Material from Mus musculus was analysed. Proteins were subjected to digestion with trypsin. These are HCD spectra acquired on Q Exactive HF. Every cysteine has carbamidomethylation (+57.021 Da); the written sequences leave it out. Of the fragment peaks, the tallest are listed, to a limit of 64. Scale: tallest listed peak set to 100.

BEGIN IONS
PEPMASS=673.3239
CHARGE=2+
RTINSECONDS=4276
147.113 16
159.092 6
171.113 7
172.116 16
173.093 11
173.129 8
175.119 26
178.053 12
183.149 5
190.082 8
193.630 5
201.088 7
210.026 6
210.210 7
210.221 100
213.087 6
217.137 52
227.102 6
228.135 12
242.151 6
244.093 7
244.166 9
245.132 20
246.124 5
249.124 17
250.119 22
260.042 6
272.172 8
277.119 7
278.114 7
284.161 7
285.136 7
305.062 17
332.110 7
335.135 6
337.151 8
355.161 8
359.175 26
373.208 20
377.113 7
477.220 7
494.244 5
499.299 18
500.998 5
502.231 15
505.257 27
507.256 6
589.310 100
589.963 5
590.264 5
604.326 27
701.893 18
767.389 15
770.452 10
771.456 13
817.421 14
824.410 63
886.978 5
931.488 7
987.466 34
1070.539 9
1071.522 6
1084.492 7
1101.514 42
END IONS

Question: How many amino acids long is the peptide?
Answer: Peptide length = 11 residues.

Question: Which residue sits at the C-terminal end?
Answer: Arginine (R).

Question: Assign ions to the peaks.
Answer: 175.119 -> y1 +R | 505.257 -> y4 +GCI | 604.326 -> y5 +V | 767.389 -> y6 +Y | 824.410 -> y7 +G | 987.466 -> y8 +Y | 494.244 -> y8^2+ | 1101.514 -> y9 +N | 245.132 -> b2 +ML | 359.175 -> b3 +N | 1084.492 -> y9-NH3 | 217.137 -> a2 | 335.135 -> internal-NYG

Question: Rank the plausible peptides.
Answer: MLNYGYVGCIR 0.99

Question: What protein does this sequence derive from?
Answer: Neurexin-3 (Nrxn3, Q6P9K9), residues 602 to 612; number of other genes with the same peptide: 1.

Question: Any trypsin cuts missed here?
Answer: None were missed.

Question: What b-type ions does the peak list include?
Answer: b2 and b3.